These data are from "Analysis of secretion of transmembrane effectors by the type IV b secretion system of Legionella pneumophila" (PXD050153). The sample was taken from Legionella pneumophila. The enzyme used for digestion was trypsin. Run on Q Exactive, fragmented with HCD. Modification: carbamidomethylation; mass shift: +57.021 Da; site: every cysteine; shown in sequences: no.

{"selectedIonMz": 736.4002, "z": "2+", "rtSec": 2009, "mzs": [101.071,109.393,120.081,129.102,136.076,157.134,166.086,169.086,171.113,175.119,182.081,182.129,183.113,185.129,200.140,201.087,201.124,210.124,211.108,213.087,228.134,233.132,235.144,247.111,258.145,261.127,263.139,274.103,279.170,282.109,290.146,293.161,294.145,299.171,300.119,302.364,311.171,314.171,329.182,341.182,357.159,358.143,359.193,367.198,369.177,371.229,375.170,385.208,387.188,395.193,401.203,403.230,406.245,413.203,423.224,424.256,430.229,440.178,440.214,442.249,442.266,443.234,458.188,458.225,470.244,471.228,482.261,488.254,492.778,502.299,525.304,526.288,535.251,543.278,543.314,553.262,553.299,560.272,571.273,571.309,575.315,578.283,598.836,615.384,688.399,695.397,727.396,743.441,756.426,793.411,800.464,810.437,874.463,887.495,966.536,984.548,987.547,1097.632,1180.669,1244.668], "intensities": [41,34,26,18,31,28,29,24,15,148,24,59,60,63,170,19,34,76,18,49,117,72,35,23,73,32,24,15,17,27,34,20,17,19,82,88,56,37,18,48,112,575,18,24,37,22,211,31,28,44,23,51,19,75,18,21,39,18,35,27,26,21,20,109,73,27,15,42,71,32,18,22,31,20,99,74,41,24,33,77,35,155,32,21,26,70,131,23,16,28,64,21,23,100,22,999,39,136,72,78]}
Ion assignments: 175.12 (y1 +R), 290.15 (y2 +D), 403.23 (y3 +I), 502.30 (y4 +V), 615.38 (y5 +L), 743.44 (y7 +GA), 800.46 (y8 +G), 887.50 (y9 +S), 984.55 (y10 +P), 492.78 (y10(2+)), 1097.63 (y11 +L), 1244.67 (y12 +M[Oxidation]), 228.13 (b2 +QV), 375.17 (b3 +M[Oxidation]), 488.25 (b4 +L), 966.54 (y10-H2O), 1180.67 (y12-CH4SO), 210.12 (b2-H2O), 211.11 (b2-NH3), 311.17 (b3-CH4SO), 357.16 (b3-H2O), 358.14 (b3-NH3), 424.26 (b4-CH4SO), 470.24 (b4-H2O), 471.23 (b4-NH3), 101.07 (a1), 200.14 (a2), 727.40 (p-H2O(2+)), 157.13 (internal AL-CO), 185.13 (internal AL), 233.13 (internal M[Oxidation]L-CO), 247.11 (internal VM[Oxidation]), 261.13 (internal M[Oxidation]L), 299.17 (internal GGAL)
Putative IDs:
1) QVM[Oxidation]LPSGGALVIDR - confident
Molecular formula: C63H110N18O20S
Calculated monoisotopic mass: 1470.7864 Da
Explained intensity: 61%
Cleavages seen: 11 of 13